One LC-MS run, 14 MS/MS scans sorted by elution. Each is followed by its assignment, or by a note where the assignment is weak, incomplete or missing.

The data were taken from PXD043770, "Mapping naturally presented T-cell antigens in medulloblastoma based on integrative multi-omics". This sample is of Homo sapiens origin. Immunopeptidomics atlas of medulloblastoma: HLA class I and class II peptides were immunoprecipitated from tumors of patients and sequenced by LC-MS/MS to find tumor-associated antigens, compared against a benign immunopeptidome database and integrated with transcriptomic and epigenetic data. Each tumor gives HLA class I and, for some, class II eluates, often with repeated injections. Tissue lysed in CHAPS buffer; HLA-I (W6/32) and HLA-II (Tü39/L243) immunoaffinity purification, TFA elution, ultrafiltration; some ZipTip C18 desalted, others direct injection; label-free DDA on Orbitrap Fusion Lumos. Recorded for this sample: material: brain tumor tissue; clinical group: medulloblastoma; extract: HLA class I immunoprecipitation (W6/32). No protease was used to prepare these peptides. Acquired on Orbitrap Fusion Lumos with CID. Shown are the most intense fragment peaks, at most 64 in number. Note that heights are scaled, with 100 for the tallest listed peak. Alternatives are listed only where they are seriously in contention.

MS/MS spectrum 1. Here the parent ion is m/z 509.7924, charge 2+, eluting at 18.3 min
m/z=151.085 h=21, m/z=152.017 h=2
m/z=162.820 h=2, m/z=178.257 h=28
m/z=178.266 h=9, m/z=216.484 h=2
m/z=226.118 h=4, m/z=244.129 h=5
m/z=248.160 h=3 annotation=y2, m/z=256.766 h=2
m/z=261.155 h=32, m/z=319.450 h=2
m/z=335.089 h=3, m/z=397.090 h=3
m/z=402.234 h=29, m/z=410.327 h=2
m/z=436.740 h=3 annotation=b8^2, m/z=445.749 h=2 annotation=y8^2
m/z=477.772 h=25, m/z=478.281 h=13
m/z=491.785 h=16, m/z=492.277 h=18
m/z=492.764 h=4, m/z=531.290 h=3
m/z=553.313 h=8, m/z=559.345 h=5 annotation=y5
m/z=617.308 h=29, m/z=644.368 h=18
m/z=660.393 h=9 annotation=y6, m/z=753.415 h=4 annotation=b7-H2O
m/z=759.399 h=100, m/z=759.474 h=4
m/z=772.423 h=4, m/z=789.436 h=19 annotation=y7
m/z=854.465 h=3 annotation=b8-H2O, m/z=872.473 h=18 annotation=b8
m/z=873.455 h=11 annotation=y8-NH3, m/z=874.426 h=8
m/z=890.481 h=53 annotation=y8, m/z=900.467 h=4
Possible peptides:
1. KTETPLTTK (99%)
Source protein: Lysophosphatidic acid receptor 4 (LPAR4, Q99677)
Position in protein: 335-343
Neutral mass: 1017.570 Da

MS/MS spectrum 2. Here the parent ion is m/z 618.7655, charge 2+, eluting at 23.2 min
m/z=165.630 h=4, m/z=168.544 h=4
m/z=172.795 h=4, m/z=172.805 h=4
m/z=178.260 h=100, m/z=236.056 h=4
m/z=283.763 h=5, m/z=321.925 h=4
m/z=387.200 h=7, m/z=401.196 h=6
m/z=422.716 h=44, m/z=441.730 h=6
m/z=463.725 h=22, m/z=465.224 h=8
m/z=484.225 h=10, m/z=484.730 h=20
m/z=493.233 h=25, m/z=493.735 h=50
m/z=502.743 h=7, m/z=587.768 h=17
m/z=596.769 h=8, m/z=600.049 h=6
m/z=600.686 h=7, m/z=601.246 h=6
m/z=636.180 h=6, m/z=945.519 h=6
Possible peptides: none found
Neutral mass: 1235.516 Da

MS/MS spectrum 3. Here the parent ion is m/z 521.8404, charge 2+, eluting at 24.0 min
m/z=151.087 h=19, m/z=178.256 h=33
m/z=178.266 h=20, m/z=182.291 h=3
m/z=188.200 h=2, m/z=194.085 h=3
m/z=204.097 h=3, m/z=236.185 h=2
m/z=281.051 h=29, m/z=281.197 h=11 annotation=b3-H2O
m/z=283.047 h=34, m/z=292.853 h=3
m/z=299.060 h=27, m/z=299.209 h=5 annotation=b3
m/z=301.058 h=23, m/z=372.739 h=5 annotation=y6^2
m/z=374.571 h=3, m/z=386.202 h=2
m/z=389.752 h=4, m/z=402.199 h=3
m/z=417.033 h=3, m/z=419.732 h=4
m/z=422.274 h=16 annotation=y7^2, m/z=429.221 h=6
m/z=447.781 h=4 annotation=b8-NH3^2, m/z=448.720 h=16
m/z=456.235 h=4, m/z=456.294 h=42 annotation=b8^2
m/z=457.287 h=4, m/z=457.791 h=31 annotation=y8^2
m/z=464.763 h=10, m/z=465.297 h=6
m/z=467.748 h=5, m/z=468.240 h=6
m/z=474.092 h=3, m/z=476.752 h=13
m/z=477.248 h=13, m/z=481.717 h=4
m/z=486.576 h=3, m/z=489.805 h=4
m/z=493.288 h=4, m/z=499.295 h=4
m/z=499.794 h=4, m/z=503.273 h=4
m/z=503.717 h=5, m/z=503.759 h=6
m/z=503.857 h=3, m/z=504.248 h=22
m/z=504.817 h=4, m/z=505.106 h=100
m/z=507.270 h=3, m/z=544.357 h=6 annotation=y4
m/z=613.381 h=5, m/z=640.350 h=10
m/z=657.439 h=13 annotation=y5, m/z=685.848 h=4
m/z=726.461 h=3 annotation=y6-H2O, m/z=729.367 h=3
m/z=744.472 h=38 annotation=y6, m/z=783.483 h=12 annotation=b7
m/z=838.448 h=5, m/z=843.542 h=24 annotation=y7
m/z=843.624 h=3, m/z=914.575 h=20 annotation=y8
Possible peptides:
1. KAVSLQRKL (98%)
Source protein: Zinc finger protein 638 (ZNF638, Q14966)
Position in protein: 658-666
Neutral mass: 1041.666 Da

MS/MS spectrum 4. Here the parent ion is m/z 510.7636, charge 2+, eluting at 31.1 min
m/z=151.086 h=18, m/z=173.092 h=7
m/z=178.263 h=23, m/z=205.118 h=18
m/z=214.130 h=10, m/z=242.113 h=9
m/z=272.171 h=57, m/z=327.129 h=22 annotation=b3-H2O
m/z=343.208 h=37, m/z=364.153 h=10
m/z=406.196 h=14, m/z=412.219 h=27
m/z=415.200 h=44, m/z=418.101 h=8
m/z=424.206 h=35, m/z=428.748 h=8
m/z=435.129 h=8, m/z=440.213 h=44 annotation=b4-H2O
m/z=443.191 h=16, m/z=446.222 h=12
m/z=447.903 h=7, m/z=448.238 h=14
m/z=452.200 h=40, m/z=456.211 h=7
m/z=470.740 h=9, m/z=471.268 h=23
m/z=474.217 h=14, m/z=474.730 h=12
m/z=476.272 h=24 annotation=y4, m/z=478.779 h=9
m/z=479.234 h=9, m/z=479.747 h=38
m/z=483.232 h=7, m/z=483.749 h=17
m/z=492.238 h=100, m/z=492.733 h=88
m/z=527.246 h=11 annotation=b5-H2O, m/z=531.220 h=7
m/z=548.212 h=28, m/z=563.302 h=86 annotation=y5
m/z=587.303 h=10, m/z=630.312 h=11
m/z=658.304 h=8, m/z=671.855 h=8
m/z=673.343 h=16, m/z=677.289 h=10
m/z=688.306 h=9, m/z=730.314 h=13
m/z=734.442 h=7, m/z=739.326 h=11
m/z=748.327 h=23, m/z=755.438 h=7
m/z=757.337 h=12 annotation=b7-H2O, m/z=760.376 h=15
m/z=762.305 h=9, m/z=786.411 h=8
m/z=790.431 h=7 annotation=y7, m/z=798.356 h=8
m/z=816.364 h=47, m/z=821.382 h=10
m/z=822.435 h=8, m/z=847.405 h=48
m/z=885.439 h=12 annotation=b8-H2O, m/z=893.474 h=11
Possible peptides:
1. ETNLSTEKV (90%)
Source protein: Kinesin-like protein KIF1B (KIF1B, O60333)
Position in protein: 233-241
Neutral mass: 1019.513 Da

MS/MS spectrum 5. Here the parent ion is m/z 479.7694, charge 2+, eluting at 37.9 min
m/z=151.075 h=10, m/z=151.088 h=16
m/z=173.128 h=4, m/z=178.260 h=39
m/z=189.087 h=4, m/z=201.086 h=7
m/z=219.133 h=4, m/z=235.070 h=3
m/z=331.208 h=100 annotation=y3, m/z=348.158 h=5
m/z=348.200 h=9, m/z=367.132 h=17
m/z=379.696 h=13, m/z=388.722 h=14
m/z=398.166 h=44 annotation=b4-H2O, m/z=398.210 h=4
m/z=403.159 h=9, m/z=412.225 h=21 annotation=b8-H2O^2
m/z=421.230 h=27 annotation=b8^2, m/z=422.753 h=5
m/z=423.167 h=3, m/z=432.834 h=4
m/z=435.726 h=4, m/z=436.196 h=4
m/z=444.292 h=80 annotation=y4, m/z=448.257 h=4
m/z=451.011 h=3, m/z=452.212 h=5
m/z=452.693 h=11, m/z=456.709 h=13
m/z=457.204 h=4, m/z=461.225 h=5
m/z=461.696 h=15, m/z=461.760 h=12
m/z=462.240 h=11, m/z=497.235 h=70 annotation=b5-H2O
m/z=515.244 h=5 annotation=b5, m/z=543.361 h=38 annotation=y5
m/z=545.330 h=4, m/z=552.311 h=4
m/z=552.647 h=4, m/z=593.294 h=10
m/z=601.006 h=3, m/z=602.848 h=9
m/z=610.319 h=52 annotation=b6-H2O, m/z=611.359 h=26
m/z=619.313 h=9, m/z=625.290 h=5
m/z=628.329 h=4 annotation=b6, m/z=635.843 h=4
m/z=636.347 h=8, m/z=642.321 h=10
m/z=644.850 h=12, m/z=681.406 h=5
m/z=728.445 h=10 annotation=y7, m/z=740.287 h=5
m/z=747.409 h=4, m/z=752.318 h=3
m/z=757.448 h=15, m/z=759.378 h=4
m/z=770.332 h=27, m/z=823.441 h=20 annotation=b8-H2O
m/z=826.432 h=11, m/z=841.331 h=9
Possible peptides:
1. ETGQVLGRV (95%)
Source protein: DDB1- and CUL4-associated factor 7 (DCAF7, P61962)
Position in protein: 151-159
Neutral mass: 957.524 Da

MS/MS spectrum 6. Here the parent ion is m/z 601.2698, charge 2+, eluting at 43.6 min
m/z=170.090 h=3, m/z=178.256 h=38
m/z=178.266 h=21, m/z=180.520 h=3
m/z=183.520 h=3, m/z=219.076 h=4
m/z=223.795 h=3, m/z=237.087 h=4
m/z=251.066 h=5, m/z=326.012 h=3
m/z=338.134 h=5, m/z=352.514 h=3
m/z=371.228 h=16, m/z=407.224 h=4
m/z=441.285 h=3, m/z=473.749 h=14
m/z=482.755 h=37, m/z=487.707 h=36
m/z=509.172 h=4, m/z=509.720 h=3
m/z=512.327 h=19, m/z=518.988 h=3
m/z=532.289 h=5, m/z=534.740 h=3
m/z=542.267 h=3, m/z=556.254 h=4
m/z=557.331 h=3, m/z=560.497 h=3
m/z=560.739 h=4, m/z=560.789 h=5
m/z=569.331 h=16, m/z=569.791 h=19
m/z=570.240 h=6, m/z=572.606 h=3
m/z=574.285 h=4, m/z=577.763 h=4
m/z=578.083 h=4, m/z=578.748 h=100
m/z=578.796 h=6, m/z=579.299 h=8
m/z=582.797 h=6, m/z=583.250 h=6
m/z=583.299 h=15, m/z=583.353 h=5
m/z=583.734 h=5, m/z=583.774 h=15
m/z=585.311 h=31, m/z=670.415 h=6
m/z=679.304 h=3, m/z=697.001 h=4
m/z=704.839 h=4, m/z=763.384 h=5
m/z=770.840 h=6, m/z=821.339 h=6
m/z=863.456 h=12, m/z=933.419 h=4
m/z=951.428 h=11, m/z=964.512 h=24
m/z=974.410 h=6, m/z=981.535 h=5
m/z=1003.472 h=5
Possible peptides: not identified
Neutral mass: 1200.525 Da

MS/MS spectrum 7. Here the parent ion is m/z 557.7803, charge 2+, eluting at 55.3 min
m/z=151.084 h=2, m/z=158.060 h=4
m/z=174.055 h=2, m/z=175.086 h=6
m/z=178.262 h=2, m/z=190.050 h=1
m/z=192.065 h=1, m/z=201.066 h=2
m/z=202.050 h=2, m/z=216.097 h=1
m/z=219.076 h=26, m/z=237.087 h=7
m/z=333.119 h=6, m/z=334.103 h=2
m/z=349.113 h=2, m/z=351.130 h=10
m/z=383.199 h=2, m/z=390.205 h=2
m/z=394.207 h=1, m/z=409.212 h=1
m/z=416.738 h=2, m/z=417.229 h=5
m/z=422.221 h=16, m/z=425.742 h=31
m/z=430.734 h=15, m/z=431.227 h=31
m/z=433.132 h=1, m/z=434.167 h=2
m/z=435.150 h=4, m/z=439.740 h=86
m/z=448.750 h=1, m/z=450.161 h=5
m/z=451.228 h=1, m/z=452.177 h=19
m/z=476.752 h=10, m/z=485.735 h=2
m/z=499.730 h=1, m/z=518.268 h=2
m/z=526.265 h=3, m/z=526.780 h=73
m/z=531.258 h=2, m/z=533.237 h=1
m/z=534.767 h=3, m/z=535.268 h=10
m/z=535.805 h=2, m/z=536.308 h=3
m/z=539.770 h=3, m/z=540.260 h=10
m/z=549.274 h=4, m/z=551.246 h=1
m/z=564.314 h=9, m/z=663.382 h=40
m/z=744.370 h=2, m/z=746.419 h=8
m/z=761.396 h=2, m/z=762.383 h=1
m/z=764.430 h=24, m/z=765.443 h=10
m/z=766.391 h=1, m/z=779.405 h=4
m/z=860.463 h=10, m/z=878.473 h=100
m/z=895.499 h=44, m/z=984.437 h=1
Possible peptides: no confident match
Neutral mass: 1113.546 Da

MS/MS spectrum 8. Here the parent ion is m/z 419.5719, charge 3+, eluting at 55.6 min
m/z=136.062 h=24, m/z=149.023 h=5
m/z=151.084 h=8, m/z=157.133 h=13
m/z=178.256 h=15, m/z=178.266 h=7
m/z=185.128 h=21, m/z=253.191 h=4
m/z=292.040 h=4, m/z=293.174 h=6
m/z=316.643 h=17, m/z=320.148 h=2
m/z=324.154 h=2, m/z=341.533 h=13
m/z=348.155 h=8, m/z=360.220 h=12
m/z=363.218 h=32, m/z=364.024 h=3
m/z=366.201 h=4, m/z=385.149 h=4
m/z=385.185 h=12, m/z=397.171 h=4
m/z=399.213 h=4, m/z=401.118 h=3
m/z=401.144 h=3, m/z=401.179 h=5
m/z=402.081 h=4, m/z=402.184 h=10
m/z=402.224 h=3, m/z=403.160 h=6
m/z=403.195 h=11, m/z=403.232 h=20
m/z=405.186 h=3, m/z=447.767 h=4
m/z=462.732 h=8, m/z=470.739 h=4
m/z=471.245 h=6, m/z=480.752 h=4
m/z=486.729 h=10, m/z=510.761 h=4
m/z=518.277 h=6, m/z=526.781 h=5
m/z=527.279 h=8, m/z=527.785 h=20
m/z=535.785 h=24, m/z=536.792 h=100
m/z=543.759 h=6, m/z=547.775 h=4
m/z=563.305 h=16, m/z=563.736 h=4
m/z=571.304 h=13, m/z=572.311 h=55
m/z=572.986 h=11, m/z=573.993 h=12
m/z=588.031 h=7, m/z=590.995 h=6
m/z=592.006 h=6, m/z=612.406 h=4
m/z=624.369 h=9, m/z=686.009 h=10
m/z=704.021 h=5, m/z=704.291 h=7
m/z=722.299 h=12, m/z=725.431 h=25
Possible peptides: no reliable match
Neutral mass: 1255.694 Da

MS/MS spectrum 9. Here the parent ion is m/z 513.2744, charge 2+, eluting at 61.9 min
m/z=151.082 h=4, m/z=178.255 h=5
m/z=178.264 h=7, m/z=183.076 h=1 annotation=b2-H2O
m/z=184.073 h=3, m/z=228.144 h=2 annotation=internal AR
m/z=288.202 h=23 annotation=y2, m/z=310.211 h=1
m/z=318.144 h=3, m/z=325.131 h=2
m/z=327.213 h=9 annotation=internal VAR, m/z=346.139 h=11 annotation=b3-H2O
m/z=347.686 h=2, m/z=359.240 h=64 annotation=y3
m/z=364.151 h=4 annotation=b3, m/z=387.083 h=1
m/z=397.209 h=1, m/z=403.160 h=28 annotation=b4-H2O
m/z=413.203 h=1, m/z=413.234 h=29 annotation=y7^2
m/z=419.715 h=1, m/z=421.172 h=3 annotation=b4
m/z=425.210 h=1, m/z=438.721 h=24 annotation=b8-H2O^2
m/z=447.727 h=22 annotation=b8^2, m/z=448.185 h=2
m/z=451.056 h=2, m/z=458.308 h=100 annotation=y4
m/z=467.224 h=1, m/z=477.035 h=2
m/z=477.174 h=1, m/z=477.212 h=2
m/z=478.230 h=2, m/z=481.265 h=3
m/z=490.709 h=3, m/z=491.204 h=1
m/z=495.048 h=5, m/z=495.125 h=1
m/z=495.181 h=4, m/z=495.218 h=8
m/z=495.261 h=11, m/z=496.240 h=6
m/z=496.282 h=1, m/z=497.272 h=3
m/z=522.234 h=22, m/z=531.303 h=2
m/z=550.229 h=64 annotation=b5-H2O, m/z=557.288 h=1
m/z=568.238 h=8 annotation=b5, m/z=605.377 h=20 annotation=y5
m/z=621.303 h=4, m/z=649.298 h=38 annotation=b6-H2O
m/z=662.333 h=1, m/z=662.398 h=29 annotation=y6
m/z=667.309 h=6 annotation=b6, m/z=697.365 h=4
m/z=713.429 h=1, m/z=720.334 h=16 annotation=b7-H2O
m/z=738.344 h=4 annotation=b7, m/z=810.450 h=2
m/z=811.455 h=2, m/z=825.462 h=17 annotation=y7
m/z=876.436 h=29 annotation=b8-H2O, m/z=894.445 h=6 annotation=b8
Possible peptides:
1. EAYGFVARI (99%)
Source protein: von Willebrand factor (VWF, P04275)
Position in protein: 132-140
Neutral mass: 1024.534 Da

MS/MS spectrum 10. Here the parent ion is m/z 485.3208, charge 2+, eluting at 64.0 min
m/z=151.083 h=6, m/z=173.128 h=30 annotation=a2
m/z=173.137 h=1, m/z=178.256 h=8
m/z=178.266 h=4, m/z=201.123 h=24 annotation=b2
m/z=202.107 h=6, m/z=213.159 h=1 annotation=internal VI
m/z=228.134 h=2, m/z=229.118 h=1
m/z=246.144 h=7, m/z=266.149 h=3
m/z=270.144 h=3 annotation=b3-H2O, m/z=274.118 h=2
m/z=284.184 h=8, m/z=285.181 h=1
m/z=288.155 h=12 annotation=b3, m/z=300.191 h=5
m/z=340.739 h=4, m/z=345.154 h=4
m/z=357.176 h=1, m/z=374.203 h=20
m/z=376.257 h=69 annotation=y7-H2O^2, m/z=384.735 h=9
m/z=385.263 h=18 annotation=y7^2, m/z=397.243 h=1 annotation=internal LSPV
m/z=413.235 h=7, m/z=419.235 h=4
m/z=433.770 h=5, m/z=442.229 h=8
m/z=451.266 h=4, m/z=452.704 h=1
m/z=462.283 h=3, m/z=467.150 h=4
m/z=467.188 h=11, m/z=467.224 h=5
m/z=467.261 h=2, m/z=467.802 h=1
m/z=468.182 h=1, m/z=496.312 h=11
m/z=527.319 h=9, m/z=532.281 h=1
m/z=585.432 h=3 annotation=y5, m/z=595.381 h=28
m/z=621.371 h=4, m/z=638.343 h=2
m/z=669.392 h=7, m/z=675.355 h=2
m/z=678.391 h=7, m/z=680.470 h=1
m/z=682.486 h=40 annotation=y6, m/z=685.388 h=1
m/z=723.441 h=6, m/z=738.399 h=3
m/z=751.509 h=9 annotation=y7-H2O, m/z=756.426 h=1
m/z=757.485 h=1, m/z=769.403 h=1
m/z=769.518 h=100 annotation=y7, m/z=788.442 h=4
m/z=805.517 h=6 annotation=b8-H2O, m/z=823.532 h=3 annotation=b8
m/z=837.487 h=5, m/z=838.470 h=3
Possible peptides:
1. SLSPVILIK (80%)
Neutral mass: 968.627 Da

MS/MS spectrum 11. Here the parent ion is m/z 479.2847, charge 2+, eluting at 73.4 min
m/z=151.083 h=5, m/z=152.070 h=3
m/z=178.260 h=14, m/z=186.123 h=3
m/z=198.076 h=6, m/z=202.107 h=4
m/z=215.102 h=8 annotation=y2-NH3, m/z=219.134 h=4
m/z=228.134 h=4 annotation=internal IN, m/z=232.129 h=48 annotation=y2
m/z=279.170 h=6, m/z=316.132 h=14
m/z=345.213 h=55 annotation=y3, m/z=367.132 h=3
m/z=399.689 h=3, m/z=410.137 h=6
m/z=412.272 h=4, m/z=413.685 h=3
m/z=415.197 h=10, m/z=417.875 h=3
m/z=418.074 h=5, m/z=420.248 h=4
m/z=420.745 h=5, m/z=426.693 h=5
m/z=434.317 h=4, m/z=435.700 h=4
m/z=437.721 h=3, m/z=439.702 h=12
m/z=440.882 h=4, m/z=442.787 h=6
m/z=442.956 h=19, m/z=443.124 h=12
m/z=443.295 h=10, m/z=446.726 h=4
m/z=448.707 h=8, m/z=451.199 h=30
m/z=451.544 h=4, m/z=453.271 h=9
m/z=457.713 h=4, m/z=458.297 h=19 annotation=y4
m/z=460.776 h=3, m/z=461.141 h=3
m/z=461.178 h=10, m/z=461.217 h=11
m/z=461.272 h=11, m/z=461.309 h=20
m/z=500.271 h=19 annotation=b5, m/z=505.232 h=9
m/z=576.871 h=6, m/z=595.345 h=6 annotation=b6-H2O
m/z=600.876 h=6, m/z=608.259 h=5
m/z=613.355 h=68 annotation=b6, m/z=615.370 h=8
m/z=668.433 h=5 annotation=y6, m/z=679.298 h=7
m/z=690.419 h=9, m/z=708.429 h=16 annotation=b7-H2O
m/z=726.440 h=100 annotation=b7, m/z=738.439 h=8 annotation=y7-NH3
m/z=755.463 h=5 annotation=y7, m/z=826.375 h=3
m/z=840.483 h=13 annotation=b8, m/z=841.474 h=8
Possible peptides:
1. TTSPILINV (99%)
Source protein: Rho family-interacting cell polarization regulator 1 (RIPOR1, Q6ZS17)
Position in protein: 672-680
Neutral mass: 956.555 Da

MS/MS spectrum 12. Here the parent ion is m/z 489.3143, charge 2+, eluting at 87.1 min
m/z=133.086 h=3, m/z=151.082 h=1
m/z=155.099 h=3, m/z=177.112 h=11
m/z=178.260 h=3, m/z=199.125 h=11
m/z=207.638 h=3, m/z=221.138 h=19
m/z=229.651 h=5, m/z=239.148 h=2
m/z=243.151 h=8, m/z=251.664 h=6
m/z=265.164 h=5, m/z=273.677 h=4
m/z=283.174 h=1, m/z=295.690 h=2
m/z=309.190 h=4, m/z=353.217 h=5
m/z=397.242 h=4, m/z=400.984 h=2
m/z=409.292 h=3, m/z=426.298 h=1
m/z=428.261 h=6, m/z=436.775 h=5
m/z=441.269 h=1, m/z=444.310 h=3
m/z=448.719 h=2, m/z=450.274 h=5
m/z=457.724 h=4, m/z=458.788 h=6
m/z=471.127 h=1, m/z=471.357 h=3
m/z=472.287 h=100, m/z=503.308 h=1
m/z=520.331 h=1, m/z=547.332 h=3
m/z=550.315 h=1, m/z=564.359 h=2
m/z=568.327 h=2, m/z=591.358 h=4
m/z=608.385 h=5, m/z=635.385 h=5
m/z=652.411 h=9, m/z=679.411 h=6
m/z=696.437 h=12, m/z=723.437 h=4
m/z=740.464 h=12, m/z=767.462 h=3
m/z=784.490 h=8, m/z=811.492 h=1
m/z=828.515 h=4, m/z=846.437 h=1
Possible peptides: unidentified
Neutral mass: 976.614 Da

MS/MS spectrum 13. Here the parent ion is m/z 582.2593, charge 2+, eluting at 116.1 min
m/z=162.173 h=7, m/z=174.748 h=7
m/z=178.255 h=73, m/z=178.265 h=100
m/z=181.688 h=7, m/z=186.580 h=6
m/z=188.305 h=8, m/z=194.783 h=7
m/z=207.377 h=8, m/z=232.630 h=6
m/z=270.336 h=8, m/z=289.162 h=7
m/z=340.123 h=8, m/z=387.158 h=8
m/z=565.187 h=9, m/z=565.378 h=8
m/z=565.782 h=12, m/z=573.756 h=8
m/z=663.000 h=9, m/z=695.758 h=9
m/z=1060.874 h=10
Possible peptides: unassigned
Neutral mass: 1162.504 Da

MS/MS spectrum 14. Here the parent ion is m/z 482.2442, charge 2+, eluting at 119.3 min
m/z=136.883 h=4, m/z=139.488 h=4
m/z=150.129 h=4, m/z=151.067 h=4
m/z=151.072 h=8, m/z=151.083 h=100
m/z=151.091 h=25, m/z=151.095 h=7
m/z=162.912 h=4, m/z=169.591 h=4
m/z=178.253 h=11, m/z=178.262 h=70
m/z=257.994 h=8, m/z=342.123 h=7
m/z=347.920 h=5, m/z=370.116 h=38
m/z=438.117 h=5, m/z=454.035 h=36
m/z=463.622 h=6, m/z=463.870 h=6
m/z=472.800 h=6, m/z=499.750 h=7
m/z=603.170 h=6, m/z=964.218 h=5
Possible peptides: unidentified
Neutral mass: 962.474 Da